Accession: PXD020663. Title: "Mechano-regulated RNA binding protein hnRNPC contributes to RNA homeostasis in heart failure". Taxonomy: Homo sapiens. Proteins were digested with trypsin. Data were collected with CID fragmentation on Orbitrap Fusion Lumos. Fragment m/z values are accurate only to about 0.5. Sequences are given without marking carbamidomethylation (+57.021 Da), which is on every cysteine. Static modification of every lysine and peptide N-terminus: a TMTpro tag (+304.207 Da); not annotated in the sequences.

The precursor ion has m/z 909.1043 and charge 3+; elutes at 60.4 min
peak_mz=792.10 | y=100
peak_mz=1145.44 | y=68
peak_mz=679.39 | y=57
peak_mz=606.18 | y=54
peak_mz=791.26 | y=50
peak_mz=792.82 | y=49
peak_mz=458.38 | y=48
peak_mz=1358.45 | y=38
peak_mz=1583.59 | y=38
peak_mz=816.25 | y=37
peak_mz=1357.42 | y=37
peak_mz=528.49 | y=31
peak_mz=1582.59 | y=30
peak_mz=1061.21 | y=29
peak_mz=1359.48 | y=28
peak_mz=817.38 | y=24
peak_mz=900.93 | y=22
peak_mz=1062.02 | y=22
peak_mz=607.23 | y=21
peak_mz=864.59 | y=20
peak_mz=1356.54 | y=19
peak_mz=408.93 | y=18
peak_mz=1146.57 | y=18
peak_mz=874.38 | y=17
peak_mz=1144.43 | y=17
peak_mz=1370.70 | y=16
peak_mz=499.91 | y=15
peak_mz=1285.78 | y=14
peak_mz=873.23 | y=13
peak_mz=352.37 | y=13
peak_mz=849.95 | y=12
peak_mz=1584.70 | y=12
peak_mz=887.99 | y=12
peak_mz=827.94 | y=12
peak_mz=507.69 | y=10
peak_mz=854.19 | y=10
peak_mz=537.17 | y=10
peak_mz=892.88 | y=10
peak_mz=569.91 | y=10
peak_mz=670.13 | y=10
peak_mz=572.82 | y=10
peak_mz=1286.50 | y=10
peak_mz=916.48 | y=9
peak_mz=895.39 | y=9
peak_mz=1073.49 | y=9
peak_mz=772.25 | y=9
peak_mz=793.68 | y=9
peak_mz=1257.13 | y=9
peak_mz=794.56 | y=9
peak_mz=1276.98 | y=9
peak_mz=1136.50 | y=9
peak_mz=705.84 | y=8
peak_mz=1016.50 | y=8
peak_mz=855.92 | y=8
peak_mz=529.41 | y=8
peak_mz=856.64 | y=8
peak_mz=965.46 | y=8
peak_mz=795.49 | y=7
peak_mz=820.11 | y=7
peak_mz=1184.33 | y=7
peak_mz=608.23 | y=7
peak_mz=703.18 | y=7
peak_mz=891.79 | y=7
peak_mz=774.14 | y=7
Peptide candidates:
1) DADPLVTGAPGAPMDLQCHDANR 90%
Theoretical neutral mass: 2724.2920 Da | Precursor error: -0.4 ppm | Share of listed intensity explained: 25% | Source protein: Myomesin-2 (MYOM2, P54296)
Interpreted peaks: 458.38 is b6^2; 572.82 is b9^2; 606.18 is b3; 607.23 is b3 iso1; 703.18 is b4; 772.25 is y6; 791.26 is y14^2; 816.25 is b5; 817.38 is b5 iso1; 856.64 is b15^2; 1016.50 is b7; 1073.49 is b8; 1144.43 is b9; 1356.54 is y11